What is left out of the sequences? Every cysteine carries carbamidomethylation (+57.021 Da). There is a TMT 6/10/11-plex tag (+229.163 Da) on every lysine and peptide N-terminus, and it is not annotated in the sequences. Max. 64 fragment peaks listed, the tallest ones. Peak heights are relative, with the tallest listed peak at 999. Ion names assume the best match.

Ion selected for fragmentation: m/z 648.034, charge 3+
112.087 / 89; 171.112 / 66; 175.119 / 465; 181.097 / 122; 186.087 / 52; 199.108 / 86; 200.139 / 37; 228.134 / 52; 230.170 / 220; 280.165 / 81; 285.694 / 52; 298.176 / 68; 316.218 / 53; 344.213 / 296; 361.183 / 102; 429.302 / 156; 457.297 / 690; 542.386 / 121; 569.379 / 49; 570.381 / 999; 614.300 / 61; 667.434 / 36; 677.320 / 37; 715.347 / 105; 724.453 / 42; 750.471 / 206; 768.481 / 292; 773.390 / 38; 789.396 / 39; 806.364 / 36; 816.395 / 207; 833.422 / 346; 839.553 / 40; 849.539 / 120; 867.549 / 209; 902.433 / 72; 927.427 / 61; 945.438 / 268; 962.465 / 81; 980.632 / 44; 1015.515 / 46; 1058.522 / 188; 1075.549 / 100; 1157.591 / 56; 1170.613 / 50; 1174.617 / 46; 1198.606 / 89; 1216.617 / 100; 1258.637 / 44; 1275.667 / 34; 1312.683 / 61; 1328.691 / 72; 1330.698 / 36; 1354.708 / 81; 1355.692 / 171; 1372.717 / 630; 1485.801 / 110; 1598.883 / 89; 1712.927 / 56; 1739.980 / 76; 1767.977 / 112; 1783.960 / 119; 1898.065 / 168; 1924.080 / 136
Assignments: 175.119 y1 +R | 361.183 y3 +GE | 181.097 y3(2+) | 833.422 y7 | 962.465 y8 +E | 1075.549 y9 +I | 1174.617 y10 +V | 1275.667 y11 +T | 1372.717 y12 +P | 1485.801 y13 +I | 1598.883 y14 +L | 344.213 b1 +N | 457.297 b2 +L | 570.381 b3 +I | 667.434 b4 +P | 768.481 b5 +T | 867.549 b6 +V | 980.632 b7 +I | 1767.977 b14 | 614.300 y5-17 | 715.347 y6-17 | 816.395 y7-17 | 945.438 y8-17 | 1058.522 y9-17 | 1157.591 y10-17 | 1258.637 y11-17 | 1354.708 y12-18 | 1355.692 y12-17 | 750.471 b5-18 | 849.539 b6-18 | 316.218 a1 | 429.302 a2 | 542.386 a3 | 839.553 a6 | 1739.980 a14 | 171.112 PT-28 internal | 199.108 PT internal | 280.165 PTV-18 internal | 298.176 PTV internal | 112.087 imm(R-17) | 230.170 cleaved tag
Possible peptides: {"NLIPTVIETTNRGER": "firm"}
Modified residues: only the fixed ones
Formula: C80[13C]4H145N24[15N]O27
Theoretical neutral mass: 1941.0846 Da
Bonds covered: 10 of 14
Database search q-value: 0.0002
Source protein: ATP-dependent Clp protease proteolytic subunit (clpP, P63785)
Organism: Staphylococcus aureus
Order not shown by the fragments: T9-R12, G13-E14

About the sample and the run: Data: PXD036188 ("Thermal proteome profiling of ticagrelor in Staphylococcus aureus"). The sample originates from Staphylococcus aureus. Two-dimensional thermal proteome profiling (temperature and ticagrelor concentration) was used to find proteins whose stability or abundance changes when Staphylococcus aureus lysate or live cells are exposed to the antiplatelet drug ticagrelor. This was part of a study of drug combinations in Gram-positive bacteria, where ticagrelor synergised with cationic antibiotics. Sample conditions: tmt mix: ticagrelor doses and temperatures (2D thermal proteome profiling). The protease here was trypsin. Instrument | Q Exactive.